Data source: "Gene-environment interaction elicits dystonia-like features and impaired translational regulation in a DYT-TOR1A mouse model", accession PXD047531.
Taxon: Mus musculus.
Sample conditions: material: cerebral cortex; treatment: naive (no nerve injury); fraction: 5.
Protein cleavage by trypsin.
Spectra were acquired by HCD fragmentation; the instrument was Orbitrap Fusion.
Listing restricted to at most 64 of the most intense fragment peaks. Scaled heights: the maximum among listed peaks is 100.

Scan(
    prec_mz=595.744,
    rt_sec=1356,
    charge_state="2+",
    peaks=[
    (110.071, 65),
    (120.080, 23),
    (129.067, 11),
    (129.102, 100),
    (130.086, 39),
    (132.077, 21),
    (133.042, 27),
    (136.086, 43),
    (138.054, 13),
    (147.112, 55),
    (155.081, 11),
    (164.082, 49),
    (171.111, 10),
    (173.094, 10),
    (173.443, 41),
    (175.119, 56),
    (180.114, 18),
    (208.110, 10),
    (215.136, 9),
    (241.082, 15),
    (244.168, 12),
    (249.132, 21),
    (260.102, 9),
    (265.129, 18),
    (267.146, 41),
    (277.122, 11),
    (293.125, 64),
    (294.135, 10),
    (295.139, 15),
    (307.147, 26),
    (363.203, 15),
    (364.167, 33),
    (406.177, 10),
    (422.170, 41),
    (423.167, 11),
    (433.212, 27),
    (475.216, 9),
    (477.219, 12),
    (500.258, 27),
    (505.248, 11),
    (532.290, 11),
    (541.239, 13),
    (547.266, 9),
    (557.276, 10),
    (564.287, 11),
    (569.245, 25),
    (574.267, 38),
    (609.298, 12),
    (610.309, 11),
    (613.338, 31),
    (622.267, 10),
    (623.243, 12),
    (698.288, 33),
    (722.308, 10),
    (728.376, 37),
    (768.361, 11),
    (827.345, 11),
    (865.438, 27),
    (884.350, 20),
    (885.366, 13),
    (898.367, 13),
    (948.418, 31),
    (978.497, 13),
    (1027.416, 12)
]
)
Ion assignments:
y1 147.112
y2 307.147
y3 364.167
y7 898.367
y8 1027.416
b1 164.082
b2 293.125
b3 422.170
b4 569.245
b5 698.288
b7 884.350
y1-18 129.102
y1-17 130.086
a1 136.086
a2 265.129
immonium H 110.071
immonium F 120.080
immonium C(cam) 133.042
Candidates, best first: {"[Delta:H(2)C(2)]-HEEFEEGC[Carbamidomethyl]K": 0.85}
PTMs: an acetaldehyde adduct on the N-terminus and carbamidomethylation on C8
Monoisotopic mass: 1189.4710 Da
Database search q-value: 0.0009
Taxon: Mus musculus
Precursor neutral mass: 1189.473 Da
Residues the ladder does not order: none